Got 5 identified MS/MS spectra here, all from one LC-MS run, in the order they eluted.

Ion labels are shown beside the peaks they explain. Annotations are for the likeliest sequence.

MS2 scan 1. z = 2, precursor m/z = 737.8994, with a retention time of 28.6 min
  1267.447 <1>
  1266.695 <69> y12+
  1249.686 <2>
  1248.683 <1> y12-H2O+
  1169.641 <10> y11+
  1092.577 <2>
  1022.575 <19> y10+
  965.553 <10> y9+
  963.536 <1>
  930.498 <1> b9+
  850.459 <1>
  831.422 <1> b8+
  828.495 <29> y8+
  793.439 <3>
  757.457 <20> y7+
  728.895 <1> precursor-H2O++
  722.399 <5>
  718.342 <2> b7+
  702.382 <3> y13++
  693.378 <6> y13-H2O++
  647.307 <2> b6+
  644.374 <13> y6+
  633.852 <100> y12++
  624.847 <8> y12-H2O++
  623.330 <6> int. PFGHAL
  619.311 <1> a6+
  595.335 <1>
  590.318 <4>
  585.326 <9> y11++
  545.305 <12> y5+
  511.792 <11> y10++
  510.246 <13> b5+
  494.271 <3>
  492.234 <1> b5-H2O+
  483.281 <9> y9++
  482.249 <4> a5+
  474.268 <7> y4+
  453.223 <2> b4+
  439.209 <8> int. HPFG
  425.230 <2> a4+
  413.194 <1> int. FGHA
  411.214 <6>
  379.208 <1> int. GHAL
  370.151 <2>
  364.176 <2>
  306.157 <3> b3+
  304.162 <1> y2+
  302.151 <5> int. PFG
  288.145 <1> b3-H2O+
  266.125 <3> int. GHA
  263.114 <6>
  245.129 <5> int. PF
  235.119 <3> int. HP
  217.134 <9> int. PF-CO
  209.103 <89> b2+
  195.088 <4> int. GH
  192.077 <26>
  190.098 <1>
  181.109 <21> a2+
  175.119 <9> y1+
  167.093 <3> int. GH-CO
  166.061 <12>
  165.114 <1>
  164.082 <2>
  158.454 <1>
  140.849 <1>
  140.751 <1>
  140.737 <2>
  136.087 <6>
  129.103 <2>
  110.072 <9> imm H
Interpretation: AHPFGHALVAGIER
P(correct): 0.99
Molecular formula: C67H103N21O17
Cleavages seen: 12 of 13
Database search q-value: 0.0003
Observed mass: 1473.784 Da

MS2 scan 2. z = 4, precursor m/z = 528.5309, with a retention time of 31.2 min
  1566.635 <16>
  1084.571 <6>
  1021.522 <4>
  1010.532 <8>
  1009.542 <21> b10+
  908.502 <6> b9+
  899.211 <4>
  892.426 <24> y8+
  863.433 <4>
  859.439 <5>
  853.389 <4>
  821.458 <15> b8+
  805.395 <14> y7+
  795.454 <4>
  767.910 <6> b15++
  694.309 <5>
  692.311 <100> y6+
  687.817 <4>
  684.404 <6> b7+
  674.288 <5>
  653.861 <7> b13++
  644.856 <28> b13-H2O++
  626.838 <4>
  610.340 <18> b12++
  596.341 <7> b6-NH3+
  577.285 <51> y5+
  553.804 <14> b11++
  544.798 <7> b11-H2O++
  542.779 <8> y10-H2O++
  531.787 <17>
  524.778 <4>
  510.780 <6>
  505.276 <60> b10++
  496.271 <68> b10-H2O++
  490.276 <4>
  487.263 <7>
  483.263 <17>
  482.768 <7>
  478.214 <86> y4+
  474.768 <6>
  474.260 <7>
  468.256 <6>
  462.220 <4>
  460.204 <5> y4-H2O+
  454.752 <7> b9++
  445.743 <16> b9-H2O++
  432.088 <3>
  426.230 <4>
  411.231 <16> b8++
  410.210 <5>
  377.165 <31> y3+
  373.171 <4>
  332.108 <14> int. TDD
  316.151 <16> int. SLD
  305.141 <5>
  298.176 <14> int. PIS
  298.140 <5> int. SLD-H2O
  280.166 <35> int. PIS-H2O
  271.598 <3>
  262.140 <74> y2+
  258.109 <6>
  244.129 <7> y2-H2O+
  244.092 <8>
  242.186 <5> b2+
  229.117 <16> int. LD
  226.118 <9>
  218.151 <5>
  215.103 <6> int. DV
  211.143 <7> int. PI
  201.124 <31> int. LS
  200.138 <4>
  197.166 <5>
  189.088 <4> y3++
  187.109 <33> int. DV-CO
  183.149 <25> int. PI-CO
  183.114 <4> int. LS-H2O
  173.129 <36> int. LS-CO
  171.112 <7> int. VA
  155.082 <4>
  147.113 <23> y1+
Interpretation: KLSQGVAHSTPISLDVTDDK
P(correct): 0.99
Molecular formula: C90H151N25O33
Cleavages seen: 14 of 19
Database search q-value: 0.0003
Observed mass: 2110.094 Da

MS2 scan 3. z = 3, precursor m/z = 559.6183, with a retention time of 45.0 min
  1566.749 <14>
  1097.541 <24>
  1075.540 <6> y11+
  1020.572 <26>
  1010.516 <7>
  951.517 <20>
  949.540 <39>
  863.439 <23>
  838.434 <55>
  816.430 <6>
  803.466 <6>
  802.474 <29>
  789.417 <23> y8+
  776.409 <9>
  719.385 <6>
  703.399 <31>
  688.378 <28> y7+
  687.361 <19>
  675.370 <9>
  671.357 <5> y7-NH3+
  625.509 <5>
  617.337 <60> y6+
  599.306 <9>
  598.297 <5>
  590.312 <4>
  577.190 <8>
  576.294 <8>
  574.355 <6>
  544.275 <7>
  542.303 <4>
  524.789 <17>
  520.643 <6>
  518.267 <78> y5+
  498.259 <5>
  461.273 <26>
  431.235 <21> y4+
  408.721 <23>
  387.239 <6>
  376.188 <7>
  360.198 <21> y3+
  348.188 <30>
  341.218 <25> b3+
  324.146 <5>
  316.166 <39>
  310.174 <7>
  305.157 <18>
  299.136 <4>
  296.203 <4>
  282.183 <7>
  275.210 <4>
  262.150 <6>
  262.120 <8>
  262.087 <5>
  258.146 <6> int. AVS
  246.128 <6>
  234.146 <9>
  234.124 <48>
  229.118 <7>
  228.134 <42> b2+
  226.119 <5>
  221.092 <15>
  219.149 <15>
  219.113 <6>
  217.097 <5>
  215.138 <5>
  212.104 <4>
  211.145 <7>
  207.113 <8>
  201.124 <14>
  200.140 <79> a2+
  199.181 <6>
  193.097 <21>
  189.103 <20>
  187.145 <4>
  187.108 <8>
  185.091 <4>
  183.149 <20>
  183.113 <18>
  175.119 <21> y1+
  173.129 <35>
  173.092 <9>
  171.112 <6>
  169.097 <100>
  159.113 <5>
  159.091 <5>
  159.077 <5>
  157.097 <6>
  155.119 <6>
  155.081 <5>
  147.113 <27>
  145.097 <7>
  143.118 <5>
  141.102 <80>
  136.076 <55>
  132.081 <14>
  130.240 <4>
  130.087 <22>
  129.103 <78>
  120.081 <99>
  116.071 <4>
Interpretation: NLLTC(+57.02)ASQTAVSAANR
P(correct): 0.99
Molecular formula: C67H117N23O25S
Cleavages seen: 10 of 15
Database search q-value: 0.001
Observed mass: 1675.833 Da

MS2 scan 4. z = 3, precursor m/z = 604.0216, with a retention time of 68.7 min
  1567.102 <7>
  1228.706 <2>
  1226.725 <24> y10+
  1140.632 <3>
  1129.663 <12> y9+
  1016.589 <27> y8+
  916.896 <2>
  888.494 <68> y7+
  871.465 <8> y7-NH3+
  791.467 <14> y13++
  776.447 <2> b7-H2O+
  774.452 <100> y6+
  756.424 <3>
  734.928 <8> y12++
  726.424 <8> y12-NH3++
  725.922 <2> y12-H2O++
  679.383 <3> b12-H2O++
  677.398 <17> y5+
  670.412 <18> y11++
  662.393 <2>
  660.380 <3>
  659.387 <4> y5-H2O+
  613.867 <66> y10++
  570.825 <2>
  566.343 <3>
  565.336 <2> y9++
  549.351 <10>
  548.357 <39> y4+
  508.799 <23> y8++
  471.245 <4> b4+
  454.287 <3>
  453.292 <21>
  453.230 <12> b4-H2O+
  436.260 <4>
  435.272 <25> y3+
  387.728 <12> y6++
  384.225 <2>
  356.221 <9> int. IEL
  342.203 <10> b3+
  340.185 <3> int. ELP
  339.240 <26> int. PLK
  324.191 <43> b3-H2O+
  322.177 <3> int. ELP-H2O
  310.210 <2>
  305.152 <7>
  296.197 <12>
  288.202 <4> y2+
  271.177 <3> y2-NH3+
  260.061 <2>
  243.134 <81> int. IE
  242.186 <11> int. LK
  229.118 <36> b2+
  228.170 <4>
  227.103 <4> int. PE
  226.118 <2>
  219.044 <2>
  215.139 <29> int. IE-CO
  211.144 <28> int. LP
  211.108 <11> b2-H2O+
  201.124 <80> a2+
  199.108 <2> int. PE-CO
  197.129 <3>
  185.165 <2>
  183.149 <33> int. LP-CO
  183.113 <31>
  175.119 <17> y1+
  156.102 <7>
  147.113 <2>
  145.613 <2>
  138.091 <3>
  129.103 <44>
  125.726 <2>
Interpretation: EVIELPLKNPELFLR
P(correct): 0.99
Molecular formula: C85H140N20O23
Cleavages seen: 13 of 14
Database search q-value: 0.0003
Observed mass: 1809.043 Da

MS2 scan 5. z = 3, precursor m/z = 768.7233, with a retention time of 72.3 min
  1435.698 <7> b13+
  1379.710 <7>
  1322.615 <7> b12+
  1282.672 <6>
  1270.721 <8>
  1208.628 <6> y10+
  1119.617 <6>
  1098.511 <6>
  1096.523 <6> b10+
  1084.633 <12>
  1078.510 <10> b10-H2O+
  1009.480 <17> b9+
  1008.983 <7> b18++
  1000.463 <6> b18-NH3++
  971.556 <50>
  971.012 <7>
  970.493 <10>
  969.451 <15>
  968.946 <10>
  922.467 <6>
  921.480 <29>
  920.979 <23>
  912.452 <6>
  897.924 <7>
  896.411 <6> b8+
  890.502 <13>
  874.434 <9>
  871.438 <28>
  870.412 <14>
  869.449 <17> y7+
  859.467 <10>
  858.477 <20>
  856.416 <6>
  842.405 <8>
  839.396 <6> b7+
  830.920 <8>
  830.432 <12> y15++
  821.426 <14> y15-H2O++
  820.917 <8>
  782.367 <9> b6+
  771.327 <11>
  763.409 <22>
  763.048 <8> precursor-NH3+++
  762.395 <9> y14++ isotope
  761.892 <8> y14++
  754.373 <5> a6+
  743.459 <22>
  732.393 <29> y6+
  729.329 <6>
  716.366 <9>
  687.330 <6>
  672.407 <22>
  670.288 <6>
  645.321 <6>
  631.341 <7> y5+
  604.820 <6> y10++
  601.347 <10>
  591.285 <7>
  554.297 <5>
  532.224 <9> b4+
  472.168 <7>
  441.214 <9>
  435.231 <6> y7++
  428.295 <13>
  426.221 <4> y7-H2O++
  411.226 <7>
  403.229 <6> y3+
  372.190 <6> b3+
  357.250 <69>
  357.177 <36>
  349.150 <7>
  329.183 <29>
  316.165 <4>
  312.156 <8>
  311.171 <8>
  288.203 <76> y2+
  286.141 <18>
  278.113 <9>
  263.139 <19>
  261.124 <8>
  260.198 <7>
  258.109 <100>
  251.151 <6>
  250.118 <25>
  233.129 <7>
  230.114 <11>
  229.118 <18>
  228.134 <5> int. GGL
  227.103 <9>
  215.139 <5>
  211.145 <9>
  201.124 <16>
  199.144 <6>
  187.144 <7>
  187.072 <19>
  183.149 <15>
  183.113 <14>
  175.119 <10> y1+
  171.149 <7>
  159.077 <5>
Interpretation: (-17.03)-QFLC(+57.02)IHGGLSPELHTLDDLR
P(correct): 0.99
Molecular formula: C102H158N28O31S
Cleavages seen: 15 of 19
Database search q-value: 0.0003
Observed mass: 2303.148 Da

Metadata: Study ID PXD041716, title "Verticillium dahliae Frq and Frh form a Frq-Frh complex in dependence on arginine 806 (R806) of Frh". The analysed material came from Verticillium dahliae JR2. The sample: strain: JR2; material: mycelium; medium: simulated xylem medium (liquid); time: 2 days. The protein sample was treated with trypsin for digestion. Fragment spectra were generated by HCD and measured on Q Exactive HF.